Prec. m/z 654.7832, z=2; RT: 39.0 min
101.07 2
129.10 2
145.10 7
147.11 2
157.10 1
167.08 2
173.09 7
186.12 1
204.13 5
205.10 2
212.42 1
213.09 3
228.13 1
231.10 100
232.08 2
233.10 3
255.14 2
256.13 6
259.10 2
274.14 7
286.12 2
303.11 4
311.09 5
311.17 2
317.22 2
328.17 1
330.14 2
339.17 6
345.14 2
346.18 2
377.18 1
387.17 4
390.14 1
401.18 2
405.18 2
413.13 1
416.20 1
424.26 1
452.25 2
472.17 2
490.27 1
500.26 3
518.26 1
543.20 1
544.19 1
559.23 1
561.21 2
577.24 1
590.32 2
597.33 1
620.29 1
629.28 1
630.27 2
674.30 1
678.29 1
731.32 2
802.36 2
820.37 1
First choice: TATMLC[+57.0215]AASGNPD
Probability correct: 99%
Mods: carbamidomethylation on C6
Elemental formula: C51H85N15O21S2
Monoisotopic mass: 1307.5486 Da
Mass error: +2.5 ppm
Matched intensity: 76%
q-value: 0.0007
Specificity: one end was not made by the enzyme
Peaks accounted for: {"a2": 145.10, "b2": 173.09, "internal TM-CO": 205.10, "y2-H2O": 213.09, "y2": 231.10, "internal C[+57.0215]A": 232.08, "internal TM": 233.10, "b3-H2O": 256.13, "internal SGN": 259.10, "b3": 274.14, "internal C[+57.0215]AA": 303.11, "internal TML-H2O": 328.17, "internal ASGN": 330.14, "y3": 345.14, "internal TML": 346.18, "a4": 377.18, "b4-H2O": 387.17, "internal C[+57.0215]AAS": 390.14, "b4": 405.18, "internal LC[+57.0215]AA": 416.20, "y5-NH3": 472.17, "a5": 490.27, "b5-H2O": 500.26, "b5": 518.26, "y6-NH3": 543.20, "b6": 678.29, "b7-H2O": 731.32, "b8-H2O": 802.36, "b8": 820.37}

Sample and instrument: Species listed for the study: Mus musculus and Rattus norvegicus. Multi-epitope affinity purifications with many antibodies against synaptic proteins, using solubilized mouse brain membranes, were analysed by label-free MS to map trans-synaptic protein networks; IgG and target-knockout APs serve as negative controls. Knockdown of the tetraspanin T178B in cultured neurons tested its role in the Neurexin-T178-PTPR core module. Experimental condition: genotype: T178B knockdown (shRNA); treatment: affinity purification with anti-PTPRS; method: Q Exactive HF-X, HCD top25. enzyme=trypsin.